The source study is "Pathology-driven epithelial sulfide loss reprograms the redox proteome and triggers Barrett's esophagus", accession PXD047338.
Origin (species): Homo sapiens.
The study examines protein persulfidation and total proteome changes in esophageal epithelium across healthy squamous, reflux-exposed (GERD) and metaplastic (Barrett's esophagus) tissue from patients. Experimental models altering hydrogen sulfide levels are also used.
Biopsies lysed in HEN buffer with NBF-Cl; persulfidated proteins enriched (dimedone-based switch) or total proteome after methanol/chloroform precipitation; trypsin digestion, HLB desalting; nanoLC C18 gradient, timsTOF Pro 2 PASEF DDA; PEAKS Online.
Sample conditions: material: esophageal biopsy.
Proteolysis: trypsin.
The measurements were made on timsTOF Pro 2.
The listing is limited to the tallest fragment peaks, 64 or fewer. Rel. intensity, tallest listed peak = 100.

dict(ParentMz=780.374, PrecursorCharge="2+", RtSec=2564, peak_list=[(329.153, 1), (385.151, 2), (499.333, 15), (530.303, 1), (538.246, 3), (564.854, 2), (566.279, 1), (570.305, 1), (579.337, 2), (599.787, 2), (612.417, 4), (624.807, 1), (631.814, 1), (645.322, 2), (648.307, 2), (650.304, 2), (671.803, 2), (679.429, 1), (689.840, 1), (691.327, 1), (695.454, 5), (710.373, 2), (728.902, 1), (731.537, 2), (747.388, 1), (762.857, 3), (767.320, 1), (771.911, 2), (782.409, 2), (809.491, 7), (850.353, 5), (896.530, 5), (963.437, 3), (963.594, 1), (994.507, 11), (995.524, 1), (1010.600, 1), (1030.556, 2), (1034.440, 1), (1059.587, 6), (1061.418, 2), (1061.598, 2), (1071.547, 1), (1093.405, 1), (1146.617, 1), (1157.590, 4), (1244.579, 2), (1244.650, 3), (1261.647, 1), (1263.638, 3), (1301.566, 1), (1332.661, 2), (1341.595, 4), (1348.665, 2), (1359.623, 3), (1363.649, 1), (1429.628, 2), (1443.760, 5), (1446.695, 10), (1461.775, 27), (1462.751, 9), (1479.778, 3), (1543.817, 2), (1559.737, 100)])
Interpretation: LSDSYSNT[+79.9663]LPVRK
Confidence: 0.98
Chemical formula: C64H107N18O25P
Calculated monoisotopic mass: 1558.7392 Da
Matched intensity: 57%
Bonds covered: 5 of 12
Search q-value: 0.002
Source protein: BAR/IMD domain-containing adapter protein 2 (BAIAP2, Q9UQB8)
Taxon: Homo sapiens
Order taken from the database: L1-S2, D3-Y5, S6-N7, P10-K13
Matched peaks: y(4) at 499.333 | y(9)-98^2 at 530.303 | y(5) at 612.417 | y(11)-17^2 at 671.803 | y(6)-98 at 695.454 | b(7) at 767.320 | y(7)-98 at 809.491 | b(8)-98 at 850.353 | y(8)-98 at 896.530 | b(9)-98 at 963.437 | y(8) at 994.507 | y(9)-98 at 1059.587 | b(9) at 1061.418 | y(10)-98 at 1146.617 | y(11)-98 at 1261.647 | y(11) at 1359.623 | y(12)-17 at 1429.628 | precursor at 1559.737